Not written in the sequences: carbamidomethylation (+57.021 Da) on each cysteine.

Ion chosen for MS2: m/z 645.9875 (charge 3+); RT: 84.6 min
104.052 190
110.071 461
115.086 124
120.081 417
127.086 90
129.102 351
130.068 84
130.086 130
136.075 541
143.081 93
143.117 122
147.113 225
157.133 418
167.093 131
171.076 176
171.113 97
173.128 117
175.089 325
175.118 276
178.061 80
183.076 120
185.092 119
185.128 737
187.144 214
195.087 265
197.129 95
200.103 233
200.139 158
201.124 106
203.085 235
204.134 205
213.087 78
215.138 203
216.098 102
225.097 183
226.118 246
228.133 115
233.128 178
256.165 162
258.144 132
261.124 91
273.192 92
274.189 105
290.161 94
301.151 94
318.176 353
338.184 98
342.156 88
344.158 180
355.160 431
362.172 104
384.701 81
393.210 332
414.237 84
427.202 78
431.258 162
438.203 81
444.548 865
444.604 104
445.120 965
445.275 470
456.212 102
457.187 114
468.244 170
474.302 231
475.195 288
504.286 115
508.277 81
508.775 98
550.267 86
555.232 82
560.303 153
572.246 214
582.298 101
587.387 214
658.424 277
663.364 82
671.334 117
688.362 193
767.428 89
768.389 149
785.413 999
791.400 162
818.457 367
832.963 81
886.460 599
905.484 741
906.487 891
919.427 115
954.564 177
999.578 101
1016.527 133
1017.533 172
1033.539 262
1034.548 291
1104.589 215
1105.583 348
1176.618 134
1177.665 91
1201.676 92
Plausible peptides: {"MAGTNPYTTITPQEINGK": 0.99}
Modified residues: none; Elemental formula: C83H134N22O29S; Theoretical neutral mass: 1934.9408 Da; Precursor error: -0.1 ppm; Cleavages seen: 11 of 17; Species: Homo sapiens; Measured neutral mass: 1934.941 Da; Peptide ends: one end was not made by the enzyme; Order taken from the database: M1-A2, G3-N5, Y7-I10
Matched peaks: y1 (147.113), y2 (204.134), y3 (318.176), y4 (431.258), y5 (560.303), y6 (688.362), y7 (785.413), y7++ (393.210), y8 (886.460), b2 (203.085), b5 (475.195), b6 (572.246), y1-H2O (129.102), y1-NH3 (130.086), y3-NH3 (301.151), y4-NH3 (414.237), y6-NH3 (671.334), y7-NH3 (768.389), y7-NH3++ (384.701), b5-H2O (457.187), a2 (175.089), AGTN internal (344.158), PQE internal (355.160), PYT internal (362.172), PQEI internal (468.244), imm. M (104.052), imm. Y (136.075)

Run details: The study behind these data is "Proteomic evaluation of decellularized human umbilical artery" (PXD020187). This one is from Homo sapiens. Sample conditions: material: umbilical artery; treatment: native (not decellularized). The peptides result from digestion with trypsin. Spectra were acquired by HCD fragmentation; the instrument was LTQ.